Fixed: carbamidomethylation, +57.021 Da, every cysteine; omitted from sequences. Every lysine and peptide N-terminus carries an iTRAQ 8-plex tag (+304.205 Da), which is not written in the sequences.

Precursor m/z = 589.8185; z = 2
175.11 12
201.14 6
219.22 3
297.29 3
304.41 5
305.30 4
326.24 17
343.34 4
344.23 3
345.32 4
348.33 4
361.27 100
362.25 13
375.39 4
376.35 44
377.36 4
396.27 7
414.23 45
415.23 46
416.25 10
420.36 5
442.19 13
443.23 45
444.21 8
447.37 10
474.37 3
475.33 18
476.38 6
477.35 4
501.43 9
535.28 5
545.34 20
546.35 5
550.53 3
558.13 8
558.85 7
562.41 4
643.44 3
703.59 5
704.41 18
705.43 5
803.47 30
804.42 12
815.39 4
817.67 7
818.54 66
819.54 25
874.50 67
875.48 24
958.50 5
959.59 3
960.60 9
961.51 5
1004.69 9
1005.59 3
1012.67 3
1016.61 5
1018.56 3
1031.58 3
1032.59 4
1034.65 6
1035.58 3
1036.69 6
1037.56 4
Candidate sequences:
  AVDIDGER [near certain]
Modifications: only the fixed ones
Molecular formula: C42[13C]7H83N14[15N]O18
Calculated mass: 1177.6246 Da
Mass error: -1.8 ppm
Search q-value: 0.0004
Protein match: small monomeric GTPase (Rab33b, A6JV69)
Location: 74-81
Observed mass: 1177.622 Da
Fragment assignments:
- 175.11: y1
- 361.27: y3
- 704.41: y6
- 803.47: y7
- 376.35: b1
- 475.33: b2
- 703.59: b4
- 818.54: b5
- 1004.69: b7
- 343.34: y3-H2O
- 348.33: a1
- 447.37: a2
- 562.41: a3
- 362.25: y3 M+1
- 377.36: b1 M+1
- 705.43: y6 M+1
- 804.42: y7 M+1
- 819.54: b5 M+1
- 1005.59: b7 M+1

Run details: The origin of the sample is Rattus rattus. Conditions of this sample: material: INS-1E insulinoma cells; strain: INS-1E. Enzymatic digestion was performed using trypsin. Precursors were fragmented using CID; instrument: LTQ Orbitrap Velos. The fragment scans are low resolution (about ±0.5 m/z).